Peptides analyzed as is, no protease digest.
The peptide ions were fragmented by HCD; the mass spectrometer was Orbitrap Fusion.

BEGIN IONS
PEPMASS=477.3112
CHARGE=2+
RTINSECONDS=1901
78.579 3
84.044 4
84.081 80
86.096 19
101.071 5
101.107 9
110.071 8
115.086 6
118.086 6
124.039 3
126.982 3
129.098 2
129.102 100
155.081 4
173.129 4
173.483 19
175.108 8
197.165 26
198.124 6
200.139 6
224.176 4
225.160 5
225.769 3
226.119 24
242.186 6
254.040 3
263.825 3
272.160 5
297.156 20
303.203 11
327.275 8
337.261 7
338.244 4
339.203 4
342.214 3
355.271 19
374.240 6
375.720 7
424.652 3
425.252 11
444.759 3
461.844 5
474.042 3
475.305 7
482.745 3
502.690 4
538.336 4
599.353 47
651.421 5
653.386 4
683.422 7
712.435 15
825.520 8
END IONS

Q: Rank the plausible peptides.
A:
#1 KIIPQAKGV [99%]

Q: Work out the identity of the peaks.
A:
84.044,immonium Q-NH3
84.081,immonium K-NH3
86.096,immonium L/I
101.071,immonium Q
101.107,a1
118.086,y1
175.108,y2
224.176,b2-H2O
225.160,b2-NH3
242.186,b2
297.156,int. PQA
303.203,y3
327.275,a3
337.261,b3-H2O
338.244,b3-NH3
339.203,int. IPQ
355.271,b3
374.240,y4
425.252,int. PQAK
599.353,y6
651.421,b6
712.435,y7
825.520,y8

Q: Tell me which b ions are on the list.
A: b2, b3 and b6.

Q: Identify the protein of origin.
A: Spermatid perinuclear RNA-binding protein (STRBP, Q96SI9), residues 587 to 595.

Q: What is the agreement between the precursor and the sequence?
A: The error is +0.9 ppm, given a calculated m/z of 477.3108.